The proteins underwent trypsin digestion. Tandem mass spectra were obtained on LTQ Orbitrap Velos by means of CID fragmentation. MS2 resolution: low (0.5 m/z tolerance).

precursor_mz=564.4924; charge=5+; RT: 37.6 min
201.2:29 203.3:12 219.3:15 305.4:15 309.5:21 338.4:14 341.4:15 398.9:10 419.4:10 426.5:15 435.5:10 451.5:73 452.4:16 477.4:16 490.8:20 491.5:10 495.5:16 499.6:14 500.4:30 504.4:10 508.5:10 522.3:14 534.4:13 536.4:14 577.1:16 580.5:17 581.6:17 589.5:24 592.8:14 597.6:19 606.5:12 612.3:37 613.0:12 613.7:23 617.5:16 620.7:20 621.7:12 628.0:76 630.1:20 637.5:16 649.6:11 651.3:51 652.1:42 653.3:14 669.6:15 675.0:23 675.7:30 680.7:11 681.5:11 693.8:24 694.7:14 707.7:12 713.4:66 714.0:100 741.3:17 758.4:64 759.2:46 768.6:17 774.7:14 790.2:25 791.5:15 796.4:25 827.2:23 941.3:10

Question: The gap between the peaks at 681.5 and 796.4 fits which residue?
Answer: That is a gap of 114.9, so it matches aspartate (D) (residue mass 115.0).

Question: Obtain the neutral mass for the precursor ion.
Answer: 2817.426 Da = 5 × (m/z − 1.00728).

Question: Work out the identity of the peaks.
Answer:
m/z 451.5: y1
m/z 534.4: y2
m/z 681.5: y3
m/z 796.4: y4
m/z 426.5: b2++
m/z 490.8: b3++
m/z 612.3: b5++
m/z 693.8: b6++
m/z 758.4: b7++
m/z 827.2: b8++
m/z 941.3: b10++
m/z 628.0: b10+++
m/z 713.4: b13+++
m/z 452.4: y1 iso1

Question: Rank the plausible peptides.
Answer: {"(+304.21)-NK(+304.21)EDQYEHLDAADM(+15.99)T(-18.01)K(+304.21)": 0.85}